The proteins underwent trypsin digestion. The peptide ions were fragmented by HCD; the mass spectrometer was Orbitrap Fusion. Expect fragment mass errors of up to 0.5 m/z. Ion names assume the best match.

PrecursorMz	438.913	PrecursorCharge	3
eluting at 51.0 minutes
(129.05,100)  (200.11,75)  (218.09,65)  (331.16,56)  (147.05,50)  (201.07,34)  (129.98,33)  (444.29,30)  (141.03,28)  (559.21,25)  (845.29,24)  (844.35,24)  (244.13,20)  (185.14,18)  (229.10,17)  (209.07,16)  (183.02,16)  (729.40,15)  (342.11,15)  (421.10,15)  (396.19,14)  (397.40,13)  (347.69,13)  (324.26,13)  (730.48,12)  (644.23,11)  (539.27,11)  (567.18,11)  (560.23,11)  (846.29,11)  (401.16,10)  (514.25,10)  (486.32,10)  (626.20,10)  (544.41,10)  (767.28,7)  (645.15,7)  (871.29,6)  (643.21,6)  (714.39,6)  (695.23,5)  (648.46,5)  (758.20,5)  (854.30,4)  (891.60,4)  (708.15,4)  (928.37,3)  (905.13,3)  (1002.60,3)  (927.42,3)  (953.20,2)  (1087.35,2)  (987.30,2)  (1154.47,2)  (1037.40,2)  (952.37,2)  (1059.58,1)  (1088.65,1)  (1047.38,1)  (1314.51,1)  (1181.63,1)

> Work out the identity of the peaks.
m/z 147.05: y1
m/z 218.09: y2
m/z 331.16: y3
m/z 444.29: y4
m/z 559.21: y5
m/z 729.40: y7
m/z 844.35: y8
m/z 544.41: y10++
m/z 401.16: y11+++
m/z 643.21: b6
m/z 871.29: b8
m/z 129.05: y1-H2O
m/z 626.20: b6-NH3
m/z 854.30: b8-NH3
m/z 200.11: a2 or y2-H2O
m/z 560.23: y5 isotope

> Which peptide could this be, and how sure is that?
1. NIDKDGLDLLAK, probability 99%

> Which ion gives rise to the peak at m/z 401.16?
m/z 401.16 is labelled y11+++, which refers to the last 11 residues (IDKDGLDLLAK), charge 3+.

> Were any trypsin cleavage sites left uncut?
Missed sites: 1, after K4.